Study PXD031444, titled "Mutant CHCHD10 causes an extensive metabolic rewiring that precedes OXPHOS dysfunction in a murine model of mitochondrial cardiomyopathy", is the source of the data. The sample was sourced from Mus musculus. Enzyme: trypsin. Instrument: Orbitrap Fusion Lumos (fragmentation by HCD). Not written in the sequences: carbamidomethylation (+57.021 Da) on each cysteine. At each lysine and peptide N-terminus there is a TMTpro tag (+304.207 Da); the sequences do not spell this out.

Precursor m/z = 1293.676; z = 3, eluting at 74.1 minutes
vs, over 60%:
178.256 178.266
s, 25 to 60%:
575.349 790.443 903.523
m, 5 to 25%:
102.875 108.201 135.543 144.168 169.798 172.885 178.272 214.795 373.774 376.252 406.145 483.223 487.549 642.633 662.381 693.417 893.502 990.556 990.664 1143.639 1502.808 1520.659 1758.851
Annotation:
  376.252 b1
  575.349 b3
  662.381 b4
  693.417 y3
  790.443 b5
  893.502 y5
  903.523 b6
  990.556 b7
  1143.639 y7
  1502.808 b12
Rank 1: AAQSQLSQGDLVVAIDGVNTDTM(+15.99)THLEAQNK
Estimated probability: 90%
Modified residues: oxidation on M23 | Molecular formula: C151[13C]14H274N42[15N]4O58S | Theoretical neutral mass: 3877.9977 Da | Backbone bonds with an ion: 10 of 30 | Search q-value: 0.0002 | Protein: LIM domain-binding protein 3 (Ldb3, Q9JKS4) | Protein's organism: Mus musculus